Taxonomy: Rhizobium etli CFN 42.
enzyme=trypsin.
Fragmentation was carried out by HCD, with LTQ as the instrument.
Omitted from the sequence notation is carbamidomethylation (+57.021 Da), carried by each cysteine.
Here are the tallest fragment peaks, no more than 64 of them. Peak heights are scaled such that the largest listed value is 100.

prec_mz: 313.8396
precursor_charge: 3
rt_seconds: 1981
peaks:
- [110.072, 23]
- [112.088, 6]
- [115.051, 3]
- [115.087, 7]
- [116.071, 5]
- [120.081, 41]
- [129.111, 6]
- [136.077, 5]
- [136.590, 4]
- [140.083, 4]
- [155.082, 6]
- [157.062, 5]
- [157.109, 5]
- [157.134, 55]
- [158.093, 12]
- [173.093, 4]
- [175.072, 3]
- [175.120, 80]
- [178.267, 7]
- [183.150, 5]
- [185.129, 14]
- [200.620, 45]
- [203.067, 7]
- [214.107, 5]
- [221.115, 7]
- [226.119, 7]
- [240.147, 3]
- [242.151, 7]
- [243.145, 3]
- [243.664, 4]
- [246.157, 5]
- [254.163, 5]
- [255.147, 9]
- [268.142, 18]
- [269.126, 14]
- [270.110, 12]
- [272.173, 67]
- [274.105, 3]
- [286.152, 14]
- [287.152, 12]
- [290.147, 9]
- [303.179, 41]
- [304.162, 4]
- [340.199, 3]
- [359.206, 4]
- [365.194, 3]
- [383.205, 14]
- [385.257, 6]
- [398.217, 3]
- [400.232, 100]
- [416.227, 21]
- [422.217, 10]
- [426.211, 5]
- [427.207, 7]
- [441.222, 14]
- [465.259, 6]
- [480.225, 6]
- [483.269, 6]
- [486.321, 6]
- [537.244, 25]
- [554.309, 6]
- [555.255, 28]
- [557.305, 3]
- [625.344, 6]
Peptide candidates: {"ERPGDIPR": 0.99}
Elemental formula: C39H66N14O13
Error: +3.8 ppm
Explained intensity: 38%
Cleavages seen: 5 of 7
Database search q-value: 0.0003
From protein: Nif-specific regulatory protein (nifA, P54931)
Taxon: Rhizobium etli
Interpreted peaks: 175.120 [y1], 272.173 [y2], 136.590 [y2(2+)], 385.257 [y3], 557.305 [y5], 286.152 [b2], 383.205 [b3], 555.255 [b5], 157.109 [y1-18], 158.093 [y1-17], 254.163 [y2-18], 255.147 [y2-17], 268.142 [b2-18], 269.126 [b2-17], 365.194 [b3-18], 422.217 [b4-18], 537.244 [b5-18], 270.110 [internal-PGD], 426.211 [internal-RPGD], 112.088 [imm. R-17]